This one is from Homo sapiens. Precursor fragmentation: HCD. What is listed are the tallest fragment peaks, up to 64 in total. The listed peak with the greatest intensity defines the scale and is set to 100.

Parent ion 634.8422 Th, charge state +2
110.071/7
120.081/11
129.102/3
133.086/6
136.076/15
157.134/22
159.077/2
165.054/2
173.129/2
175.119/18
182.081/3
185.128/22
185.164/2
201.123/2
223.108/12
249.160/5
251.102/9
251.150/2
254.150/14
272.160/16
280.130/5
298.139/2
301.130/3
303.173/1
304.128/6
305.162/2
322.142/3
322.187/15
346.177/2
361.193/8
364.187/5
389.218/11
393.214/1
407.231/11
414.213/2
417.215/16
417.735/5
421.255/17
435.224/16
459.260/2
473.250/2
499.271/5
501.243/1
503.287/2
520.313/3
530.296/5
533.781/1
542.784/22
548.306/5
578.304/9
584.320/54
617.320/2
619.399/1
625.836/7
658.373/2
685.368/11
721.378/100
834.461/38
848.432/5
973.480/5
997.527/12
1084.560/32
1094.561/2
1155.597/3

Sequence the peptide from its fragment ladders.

The precursor at m/z 634.8422, charge 2+, has a neutral mass of 1267.670 Da.

Start at 19.018 (water plus a proton) and follow the y series from the C-terminus:
y1 175.119: +156.101 = R
y2 322.187: +147.068 = F
y3 421.255: +99.068 = V
y4 584.320: +163.065 = Y
y5 721.378: +137.058 = H
y6 834.461: +113.083 = L/I
y7 997.527: +163.066 = Y
y8 1084.560: +87.033 = S
y9 1155.597: +71.037 = A
Delta mass, final y ion to intact peptide (MH+): 113.08 = L/I

b ladder (N-terminus first), start = proton (1.007):
b2 185.128: +184.121 = a gap that may be A + L/I (this step gives no order)
b3 272.160: +87.032 = S
b4 435.224: +163.064 = Y
b5 548.306: +113.082 = L/I
b6 685.368: +137.062 = H
b7 848.432: +163.064 = Y
b9 1094.561: +246.129 = a gap that may be F + V (this step gives no order)
From the final b ion to the full peptide (MH+, water subtracted): 156.11 = R

Peptide match LASYIHYVFR; calc. mass 1267.671 Da. These steps cannot tell L from I.

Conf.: near certain, 99%
Peak assignments:
110.07,immonium H
120.08,immonium F
136.08,immonium Y
157.13,a2
159.08,int AS
175.12,y1
185.13,b2
223.11,int SY-CO
251.10,int SY
251.15,int IH
254.15,b3-H2O
272.16,b3
301.13,int HY
304.13,int ASY-H2O
305.16,y2-NH3
322.14,int ASY
322.19,y2
346.18,int SYI-H2O
361.19,y5++
364.19,int SYI
407.23,a4
414.21,int YIH
417.22,b4-H2O
417.74,y6++
421.26,y3
435.22,b4
499.27,y7++
501.24,int SYIH
520.31,a5
530.30,b5-H2O
533.78,y8-H2O++
542.78,y8++
548.31,b5
578.30,y9++
584.32,y4
625.84,parent-H2O++
685.37,b6
721.38,y5
834.46,y6
848.43,b7
997.53,y7
1084.56,y8
1094.56,b9
1155.60,y9